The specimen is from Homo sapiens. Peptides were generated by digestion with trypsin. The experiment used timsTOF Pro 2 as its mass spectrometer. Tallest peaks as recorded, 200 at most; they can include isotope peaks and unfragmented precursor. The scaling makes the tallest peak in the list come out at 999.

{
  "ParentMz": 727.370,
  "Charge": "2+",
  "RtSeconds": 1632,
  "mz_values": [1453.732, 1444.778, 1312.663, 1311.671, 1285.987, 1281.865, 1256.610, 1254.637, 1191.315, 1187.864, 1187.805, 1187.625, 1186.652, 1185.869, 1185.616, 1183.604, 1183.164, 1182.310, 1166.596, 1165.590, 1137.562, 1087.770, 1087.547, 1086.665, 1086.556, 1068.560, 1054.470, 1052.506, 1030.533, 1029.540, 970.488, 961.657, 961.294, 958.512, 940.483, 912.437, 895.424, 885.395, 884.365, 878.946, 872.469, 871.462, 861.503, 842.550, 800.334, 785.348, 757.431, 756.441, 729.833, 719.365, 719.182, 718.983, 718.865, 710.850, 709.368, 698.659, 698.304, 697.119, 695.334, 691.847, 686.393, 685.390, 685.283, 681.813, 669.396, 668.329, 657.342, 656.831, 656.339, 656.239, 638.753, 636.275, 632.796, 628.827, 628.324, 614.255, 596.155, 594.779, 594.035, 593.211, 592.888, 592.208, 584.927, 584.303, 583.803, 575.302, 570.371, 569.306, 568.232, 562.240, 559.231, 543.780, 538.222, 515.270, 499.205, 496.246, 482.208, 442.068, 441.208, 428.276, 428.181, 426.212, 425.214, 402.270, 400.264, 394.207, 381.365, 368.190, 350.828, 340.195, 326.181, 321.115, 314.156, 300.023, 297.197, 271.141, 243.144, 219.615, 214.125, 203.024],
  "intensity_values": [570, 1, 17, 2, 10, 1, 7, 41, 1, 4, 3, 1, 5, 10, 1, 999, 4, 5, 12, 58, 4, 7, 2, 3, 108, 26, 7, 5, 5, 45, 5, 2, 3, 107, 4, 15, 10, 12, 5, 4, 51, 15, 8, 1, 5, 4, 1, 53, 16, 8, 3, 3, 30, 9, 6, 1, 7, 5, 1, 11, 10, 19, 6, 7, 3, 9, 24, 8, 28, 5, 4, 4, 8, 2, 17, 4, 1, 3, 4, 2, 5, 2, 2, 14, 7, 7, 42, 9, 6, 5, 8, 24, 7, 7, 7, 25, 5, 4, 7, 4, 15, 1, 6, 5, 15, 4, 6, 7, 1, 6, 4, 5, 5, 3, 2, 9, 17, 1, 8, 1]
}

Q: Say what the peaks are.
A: y3 400.264, y5 570.371, y6 685.390, y7 756.441, y8 871.462, y9 958.512, y10 1029.540, y10++ 515.270, y11 1086.556, y11++ 543.780, y12 1183.604, y13 1254.637, y14 1311.671, y14++ 656.339, y15++ 691.847, b4 271.141, b5 368.190, b6 425.214, b7 496.246, b9 698.304, b11 884.365, b13 1054.470, y9-H2O 940.483, y11-H2O 1068.560, y12-H2O 1165.590, y12-NH3++ 583.803, a4 243.144, a5 340.195, prec-NH3++ 718.865, prec 1453.732, y6 isotope 686.393, prec-NH3++ isotope 719.365, y12-H2O isotope 1166.596

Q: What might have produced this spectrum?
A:
- AAGAPGASDADGLKPR, probability 99%

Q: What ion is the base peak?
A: m/z 1183.604: y12, the last 12 residues (PGASDADGLKPR), charge 1+.

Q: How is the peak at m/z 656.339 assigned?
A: m/z 656.339 = y14++; the last 14 residues (GAPGASDADGLKPR), charge 2+.

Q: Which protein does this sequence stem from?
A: Beta/gamma crystallin domain-containing protein 1 (CRYBG1, Q9Y4K1), residues 610 to 625.

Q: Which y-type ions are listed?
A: y3, y5, y6, y7, y8, y9, y10, y11, y12, y13, y14 and y15.